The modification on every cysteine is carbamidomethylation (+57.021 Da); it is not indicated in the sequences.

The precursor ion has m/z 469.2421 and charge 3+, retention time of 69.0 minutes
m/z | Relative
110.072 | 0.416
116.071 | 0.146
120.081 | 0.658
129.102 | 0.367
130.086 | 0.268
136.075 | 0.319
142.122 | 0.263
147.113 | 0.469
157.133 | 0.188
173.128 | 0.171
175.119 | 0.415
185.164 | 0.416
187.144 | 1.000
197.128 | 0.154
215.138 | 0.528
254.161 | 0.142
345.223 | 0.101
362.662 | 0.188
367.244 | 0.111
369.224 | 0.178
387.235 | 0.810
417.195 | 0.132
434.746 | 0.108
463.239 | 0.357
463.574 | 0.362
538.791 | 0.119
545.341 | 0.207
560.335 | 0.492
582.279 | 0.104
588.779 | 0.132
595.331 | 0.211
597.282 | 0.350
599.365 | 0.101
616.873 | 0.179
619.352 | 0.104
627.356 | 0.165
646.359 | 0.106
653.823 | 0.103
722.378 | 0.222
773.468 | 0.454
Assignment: VISLSGEHSIIGR plus a calcium ion in place of two protons (+37.947 Da), site not determined
Probability correct: 0.40
Close rivals: none
Annotated peaks: y1 +R at 175.119, y3 +IG at 345.223, y5 +SI at 545.341, y11^2 at 597.282, y12^2 +I at 653.823, a2 at 185.164, parent-H2O^3 at 463.239, immonium H at 110.072, parent-H2O^3 M+1 at 463.574

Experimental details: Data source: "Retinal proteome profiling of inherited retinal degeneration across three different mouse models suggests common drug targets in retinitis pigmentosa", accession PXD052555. Sample: Mus musculus. The sample: material: retina; genotype: wild type; health: healthy; time: postnatal day 38; setting: dark rearing to postnatal day 28, then cyclic light rearing for 9 days; sex: female. The proteins underwent trypsin digestion. These are HCD spectra acquired on Q Exactive.